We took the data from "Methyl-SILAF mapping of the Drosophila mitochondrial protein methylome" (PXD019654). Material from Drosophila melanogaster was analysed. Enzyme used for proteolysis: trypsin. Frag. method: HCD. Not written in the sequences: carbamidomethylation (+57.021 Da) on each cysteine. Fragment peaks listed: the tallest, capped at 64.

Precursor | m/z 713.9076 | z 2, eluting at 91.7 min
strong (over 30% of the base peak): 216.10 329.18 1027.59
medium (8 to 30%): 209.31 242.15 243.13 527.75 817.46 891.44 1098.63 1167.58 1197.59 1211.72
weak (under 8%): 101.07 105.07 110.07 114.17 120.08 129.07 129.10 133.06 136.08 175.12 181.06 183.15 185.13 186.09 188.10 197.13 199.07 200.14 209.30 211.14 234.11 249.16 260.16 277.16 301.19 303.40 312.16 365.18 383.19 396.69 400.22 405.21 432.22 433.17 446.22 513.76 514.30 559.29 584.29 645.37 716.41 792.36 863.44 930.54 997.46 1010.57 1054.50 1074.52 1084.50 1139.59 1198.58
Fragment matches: 175.12 [y1 +R], 645.37 [y6], 716.41 [y7 +A], 817.46 [y8 +T], 930.54 [y9 +L], 1027.59 [y10 +P], 514.30 [y10++], 1098.63 [y11 +A], 1211.72 [y12 +L], 216.10 [b2 +SQ], 329.18 [b3 +L], 400.22 [b4 +A], 1010.57 [y10-NH3], 199.07 [b2-NH3], 312.16 [b3-NH3], 383.19 [b4-NH3], 188.10 [a2], 301.19 [a3], 129.07 [int. GA], 183.15 [int. PL-CO], 185.13 [int. LA], 211.14 [int. PL], 242.15 [int. QL], 101.07 [immonium Q]
Shortlist:
1. SQLAPLTATQLGAR, 99%
Chemical formula: C61H107N19O20; Monoisotopic mass: 1425.7940 Da; Share of listed intensity explained: 60%; Bonds covered: 8 of 13; Protein match: Acetyl-CoA acetyltransferase 1, isoform A (Acat1, Q9W3N9); Location: 40-53; Measured neutral mass: 1425.801 Da; Peptide ends: one end was not made by the enzyme; Order not fixed by the main ion series: S1-Q2, T9-A13